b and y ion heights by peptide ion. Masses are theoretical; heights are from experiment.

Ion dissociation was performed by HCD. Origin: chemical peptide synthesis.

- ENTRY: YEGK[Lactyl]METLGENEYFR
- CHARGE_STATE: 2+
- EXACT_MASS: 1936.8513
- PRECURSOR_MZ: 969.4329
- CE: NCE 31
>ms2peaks
175.119 -> 24 y1
293.113 -> 42 b2
322.187 -> 13 y2
350.135 -> 7 b3
485.251 -> 13 y3
512.736 -> 1 b8(2+)
550.251 -> 30 b4
614.293 -> 6 y4
681.291 -> 1 b5
728.336 -> 36 y5
794.869 -> 1 y12(2+)
810.334 -> 1 b6
857.379 -> 9 y6
882.377 -> 1 b14(2+)
914.400 -> 100 y7
1027.484 -> 40 y8
1128.532 -> 61 y9
1257.575 -> 58 y10
1324.573 -> 2 b11
1388.615 -> 67 y11
1453.615 -> 1 b12
1588.731 -> 1 y12
1645.753 -> 9 y13

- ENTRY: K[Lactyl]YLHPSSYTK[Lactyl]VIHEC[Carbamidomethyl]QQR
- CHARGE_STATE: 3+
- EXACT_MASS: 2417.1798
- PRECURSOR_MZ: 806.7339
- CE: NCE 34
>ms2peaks
175.119 -> 100 y1
303.178 -> 14 y2
364.187 -> 96 b2
431.236 -> 13 y3
477.271 -> 93 b3
614.330 -> 69 b4
675.340 -> 19 b10(2+)
885.446 -> 8 b7
1048.510 -> 13 b8
1149.557 -> 35 b9
1349.674 -> 26 b10
1448.742 -> 28 b11
1561.826 -> 16 b12

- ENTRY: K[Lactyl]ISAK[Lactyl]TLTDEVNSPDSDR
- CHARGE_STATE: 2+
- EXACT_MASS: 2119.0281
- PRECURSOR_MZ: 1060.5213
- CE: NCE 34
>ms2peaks
175.119 -> 100 y1
314.207 -> 29 b2
377.178 -> 56 y3
401.239 -> 57 b3
472.277 -> 23 b4
589.258 -> 23 y5
676.290 -> 32 y6
790.333 -> 32 y7
889.401 -> 23 y8
960.463 -> 12 y17(2+)
1018.444 -> 46 y9
1133.471 -> 30 y10
1234.518 -> 56 y11
1347.602 -> 47 y12
1448.650 -> 78 y13
1648.766 -> 25 y14
1719.803 -> 17 y15
1806.835 -> 41 y16

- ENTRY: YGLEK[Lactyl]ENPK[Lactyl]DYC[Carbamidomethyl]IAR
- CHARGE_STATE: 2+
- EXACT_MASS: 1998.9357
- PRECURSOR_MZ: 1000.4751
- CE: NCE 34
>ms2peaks
175.119 -> 100 y1
221.092 -> 27 b2
246.156 -> 28 y2
334.176 -> 21 b3
463.219 -> 16 b4

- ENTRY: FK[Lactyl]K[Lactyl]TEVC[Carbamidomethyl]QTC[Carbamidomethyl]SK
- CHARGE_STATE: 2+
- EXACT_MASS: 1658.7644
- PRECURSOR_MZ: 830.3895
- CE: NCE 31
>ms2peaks
147.113 -> 9 y1
234.145 -> 18 y2
348.192 -> 100 b2
392.160 -> 1 y6(2+)
548.308 -> 66 b3
649.356 -> 4 b4
778.398 -> 9 b5
783.312 -> 3 y6
877.467 -> 7 b6
882.381 -> 1 y7
1426.634 -> 86 b10

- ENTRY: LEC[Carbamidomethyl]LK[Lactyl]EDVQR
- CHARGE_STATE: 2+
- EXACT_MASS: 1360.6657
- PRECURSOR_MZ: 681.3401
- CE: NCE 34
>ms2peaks
175.119 -> 34 y1
243.134 -> 69 b2
303.178 -> 13 y2
402.246 -> 32 y3
423.719 -> 4 y6(2+)
480.261 -> 3 y7(2+)
517.273 -> 32 y4
646.315 -> 69 y5
846.432 -> 100 y6
959.516 -> 52 y7

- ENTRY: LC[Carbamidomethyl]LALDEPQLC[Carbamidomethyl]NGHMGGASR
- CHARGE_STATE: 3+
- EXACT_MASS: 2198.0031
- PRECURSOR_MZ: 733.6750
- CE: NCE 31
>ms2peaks
175.119 -> 100 y1
262.151 -> 27 y2
274.122 -> 78 b2
358.169 -> 35 y7(2+)
387.206 -> 39 b3
390.210 -> 9 y4
447.231 -> 49 y5
458.243 -> 12 b4
571.327 -> 5 b5
578.271 -> 9 y6
580.258 -> 6 y11(2+)
644.288 -> 2 y12(2+)
692.814 -> 58 y13(2+)
757.335 -> 11 y14(2+)
772.352 -> 5 y8
814.849 -> 5 y15(2+)
871.391 -> 8 y16(2+)
886.395 -> 3 y9
906.909 -> 28 y17(2+)
963.451 -> 30 y18(2+)
969.437 -> 3 b18(2+)
1043.467 -> 3 y19(2+)
1046.425 -> 18 y10
1159.510 -> 16 y11
1384.621 -> 31 y13
1741.774 -> 6 y16

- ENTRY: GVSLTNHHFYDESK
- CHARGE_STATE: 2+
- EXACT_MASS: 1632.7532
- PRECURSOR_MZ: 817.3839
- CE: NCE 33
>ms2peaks
147.113 -> 37 y1
157.097 -> 43 b2
234.145 -> 100 y2
244.129 -> 59 b3
357.213 -> 4 b4
363.187 -> 33 y3
458.261 -> 5 b5
478.214 -> 40 y4
497.249 -> 7 b9(2+)
531.736 -> 6 y8(2+)
588.757 -> 8 y9(2+)
636.294 -> 12 b11(2+)
639.281 -> 14 y10(2+)
641.278 -> 47 y5
695.823 -> 8 y11(2+)
700.815 -> 10 b12(2+)
709.363 -> 26 b7
739.339 -> 25 y12(2+)
744.331 -> 5 b13(2+)
788.346 -> 48 y6
846.422 -> 29 b8
925.405 -> 73 y7
993.490 -> 23 b9
1062.464 -> 34 y8
1156.553 -> 13 b10
1176.507 -> 22 y9
1271.580 -> 27 b11
1277.555 -> 41 y10
1390.639 -> 7 y11
1400.623 -> 17 b12
1477.671 -> 14 y12
1487.655 -> 5 b13

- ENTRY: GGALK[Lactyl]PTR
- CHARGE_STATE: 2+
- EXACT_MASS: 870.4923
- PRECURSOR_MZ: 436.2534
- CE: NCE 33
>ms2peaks
115.050 -> 27 b2
175.119 -> 100 y1
186.087 -> 44 b3
299.171 -> 16 b4
573.336 -> 87 y4
686.420 -> 41 y5
757.457 -> 21 y6

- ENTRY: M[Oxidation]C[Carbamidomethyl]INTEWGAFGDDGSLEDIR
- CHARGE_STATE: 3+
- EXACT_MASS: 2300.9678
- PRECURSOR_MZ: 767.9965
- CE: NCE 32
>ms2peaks
175.119 -> 100 y1
202.119 -> 4 y3(2+)
288.203 -> 79 y2
403.230 -> 23 y3
532.273 -> 9 y4
612.281 -> 15 y11(2+)
645.357 -> 16 y5
732.389 -> 15 y6
789.410 -> 59 y7
904.437 -> 34 y8
941.416 -> 7 y17(2+)
997.958 -> 2 y18(2+)
1019.464 -> 44 y9
1076.485 -> 73 y10
1223.554 -> 14 y11
1351.612 -> 12 y13

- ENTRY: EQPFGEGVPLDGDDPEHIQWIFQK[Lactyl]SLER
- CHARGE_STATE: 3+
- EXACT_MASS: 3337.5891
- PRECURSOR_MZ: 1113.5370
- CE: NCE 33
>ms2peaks
175.119 -> 20 y1
258.108 -> 32 b2
304.162 -> 7 y2
355.161 -> 4 b3
417.246 -> 4 y3
504.278 -> 17 y4
559.251 -> 2 b5
704.394 -> 13 y5
745.315 -> 2 b7
828.946 -> 12 y12(2+)
832.452 -> 19 y6
844.384 -> 7 b8
941.994 -> 35 y14(2+)
979.521 -> 56 y7
999.508 -> 13 y15(2+)
1057.021 -> 2 y16(2+)
1085.532 -> 24 y17(2+)
1092.605 -> 35 y8
1143.045 -> 6 y18(2+)
1248.114 -> 100 y20(2+)
1278.684 -> 47 y9
1297.648 -> 5 y21(2+)
1326.159 -> 11 y22(2+)
1406.743 -> 64 y10
1419.191 -> 5 y24(2+)
1519.827 -> 30 y11
1541.251 -> 6 y26(2+)
1656.886 -> 12 y12
1785.928 -> 3 y13
1882.981 -> 21 y14
1998.008 -> 4 y15